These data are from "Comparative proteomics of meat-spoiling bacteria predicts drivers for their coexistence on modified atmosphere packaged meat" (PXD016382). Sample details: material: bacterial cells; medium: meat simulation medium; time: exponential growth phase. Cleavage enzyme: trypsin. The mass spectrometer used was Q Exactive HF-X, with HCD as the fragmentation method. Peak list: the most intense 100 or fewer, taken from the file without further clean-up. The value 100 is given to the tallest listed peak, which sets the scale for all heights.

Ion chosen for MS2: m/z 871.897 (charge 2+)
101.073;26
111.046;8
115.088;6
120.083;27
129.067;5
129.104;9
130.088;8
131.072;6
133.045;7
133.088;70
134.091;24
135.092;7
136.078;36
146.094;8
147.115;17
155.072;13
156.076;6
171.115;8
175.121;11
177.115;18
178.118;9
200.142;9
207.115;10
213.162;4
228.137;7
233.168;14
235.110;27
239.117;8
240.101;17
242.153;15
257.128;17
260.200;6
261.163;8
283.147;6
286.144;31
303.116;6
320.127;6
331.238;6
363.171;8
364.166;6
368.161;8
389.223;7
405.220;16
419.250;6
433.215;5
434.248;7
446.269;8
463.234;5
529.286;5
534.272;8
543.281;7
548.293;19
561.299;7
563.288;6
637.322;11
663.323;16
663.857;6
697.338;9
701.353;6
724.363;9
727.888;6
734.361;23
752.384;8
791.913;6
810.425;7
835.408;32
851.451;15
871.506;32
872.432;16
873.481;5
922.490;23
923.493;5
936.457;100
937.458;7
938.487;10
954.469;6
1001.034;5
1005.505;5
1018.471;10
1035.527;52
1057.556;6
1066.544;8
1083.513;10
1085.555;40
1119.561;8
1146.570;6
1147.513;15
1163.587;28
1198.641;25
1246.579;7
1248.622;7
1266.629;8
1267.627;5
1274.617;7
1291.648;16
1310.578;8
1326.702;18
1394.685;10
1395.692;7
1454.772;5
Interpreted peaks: 147.115 [y1 +K], 260.200 [y2 +I], 331.238 [y3 +A], 446.269 [y4 +D], 561.299 [y5 +D], 724.363 [y6 +Y], 1018.471 [y8 +M(ox)F], 1147.513 [y9 +E], 1310.578 [y10 +Y], 171.115 [b2 +LG], 286.144 [b3 +D], 433.215 [b4 +F], 129.104 [y1-H2O], 130.088 [y1-NH3], 543.281 [y5-H2O], 954.469 [y8-CH4SO], 1083.513 [y9-CH4SO], 1246.579 [y10-CH4SO], 120.083 [F immonium], 136.078 [Y immonium]
Candidates, best first:
1. LGDFYEM(ox)FYDDAIK [99%]
Mods: oxidation on M7
Elemental formula: C81H111N15O26S
Bond coverage: 11 of 13
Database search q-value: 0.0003
Source protein: DNA mismatch repair protein MutS (mutS, A0AAW9K4J7)
Order not fixed by the main ion series: L1-G2, M7-F8
Likely interfering peptide: YAIGAFNTNNLEWTK/2 at m/z 871.43, with 235.110 [b2], 405.220 [b4], 434.248 [y3], 563.288 [y4], 1119.561 [y9], 1266.629 [y10], 1394.685 [y12]